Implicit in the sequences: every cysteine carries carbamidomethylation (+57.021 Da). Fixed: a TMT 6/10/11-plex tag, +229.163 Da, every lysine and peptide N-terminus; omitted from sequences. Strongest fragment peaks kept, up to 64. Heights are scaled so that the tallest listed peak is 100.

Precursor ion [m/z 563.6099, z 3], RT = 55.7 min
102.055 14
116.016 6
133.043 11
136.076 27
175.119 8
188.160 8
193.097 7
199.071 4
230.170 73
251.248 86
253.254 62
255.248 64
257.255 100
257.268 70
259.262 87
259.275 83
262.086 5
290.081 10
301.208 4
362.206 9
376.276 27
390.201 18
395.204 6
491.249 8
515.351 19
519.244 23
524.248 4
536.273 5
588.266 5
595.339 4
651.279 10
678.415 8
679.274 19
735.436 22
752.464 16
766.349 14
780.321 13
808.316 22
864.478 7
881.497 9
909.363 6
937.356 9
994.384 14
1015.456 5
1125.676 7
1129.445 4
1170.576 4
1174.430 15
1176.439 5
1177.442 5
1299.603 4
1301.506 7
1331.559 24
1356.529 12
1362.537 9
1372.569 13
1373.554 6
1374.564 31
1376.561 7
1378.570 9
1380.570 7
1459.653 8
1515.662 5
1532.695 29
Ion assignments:
230.170	whole tag
136.076	Imm-Y
376.276	y1
519.244	b2
735.436	y4-NH3
808.316	b4
679.274	b3
515.351	y2-NH3
390.201	b1
752.464	y4
994.384	b6
102.055	Imm-E
780.321	a4
133.043	Imm-C(cam)
651.279	a3
881.497	y5
937.356	b5
362.206	a1
491.249	a2
678.415	y3-NH3
864.478	y5-NH3
909.363	a5
1170.576	y7
Peptide matches:
  CECEEGYRK	99%
Calculated mass: 1687.8064 Da | Precursor error: +0.9 ppm | Bond coverage: 7 of 8 | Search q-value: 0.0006 | Order taken from the database: Y7-R8

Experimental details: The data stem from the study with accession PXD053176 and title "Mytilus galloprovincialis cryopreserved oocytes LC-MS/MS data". The sample material stems from Mytilus galloprovincialis. Experimental condition: material: oocytes; multiplexed conditions: seawater control, DMSO 1.5 M, ethylene glycol 1.5 M, each cryoprotectant with flash freezing or monitored slow freezing; fraction: 2. Proteins were cut into peptides with trypsin. Data were collected on LTQ Orbitrap Elite.